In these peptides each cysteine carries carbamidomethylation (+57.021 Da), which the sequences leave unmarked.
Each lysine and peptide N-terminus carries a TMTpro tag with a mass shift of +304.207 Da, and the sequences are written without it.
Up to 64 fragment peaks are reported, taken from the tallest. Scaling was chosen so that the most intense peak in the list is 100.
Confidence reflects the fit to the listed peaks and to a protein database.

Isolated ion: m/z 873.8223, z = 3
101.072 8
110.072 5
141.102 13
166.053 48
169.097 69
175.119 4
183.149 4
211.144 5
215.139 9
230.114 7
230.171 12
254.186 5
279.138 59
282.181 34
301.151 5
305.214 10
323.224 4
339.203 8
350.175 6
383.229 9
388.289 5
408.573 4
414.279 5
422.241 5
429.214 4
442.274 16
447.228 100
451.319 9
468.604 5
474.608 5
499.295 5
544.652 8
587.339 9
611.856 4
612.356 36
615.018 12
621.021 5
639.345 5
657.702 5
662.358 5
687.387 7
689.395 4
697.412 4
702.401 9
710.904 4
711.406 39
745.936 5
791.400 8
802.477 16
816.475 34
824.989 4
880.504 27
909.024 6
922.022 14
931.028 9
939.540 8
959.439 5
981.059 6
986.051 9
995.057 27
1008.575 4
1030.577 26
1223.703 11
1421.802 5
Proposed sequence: HGYEKPTPIQTQAIPAIM(ox)
ID confidence: confident, 99%
Calculated monoisotopic mass: 2618.4387 Da
Precursor error: +2.4 ppm
Explained intensity: 80%
Protein: Probable ATP-dependent RNA helicase DDX46 (DDX46, Q7L014)
Location: 390-407
Taxon: Homo sapiens
Observed mass: 2618.445 Da
Annotated peaks:
101.072,imm. Q
110.072,imm. H
141.102,int PA-CO
166.053,y1
169.097,int PA
183.149,int PI-CO
211.144,int PI
215.139,y2-CH4SO
230.114,int QT
279.138,y2
282.181,int AIP
301.151,int TQA
305.214,whole tag
339.203,int PIQ
350.175,y3
383.229,y4-CH4SO
414.279,a1
429.214,y4-H2O
442.274,b1
447.228,y4
499.295,b2
612.356,b5 2+
639.345,int PIQTQA
662.358,b3
702.401,b7-H2O 2+
711.406,b7 2+
791.400,b4
816.475,b9 2+
880.504,b10 2+
922.022,b11-H2O 2+
931.028,b11 2+
986.051,b12-H2O 2+
995.057,b12 2+
1030.577,b13 2+
1223.703,b5
1421.802,b7

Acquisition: Conditions of this sample: organism: Homo sapiens; influenza A virus; strain: A549; material: cells; fraction: F14. Digestion: trypsin. The technique used to fragment the peptides was HCD.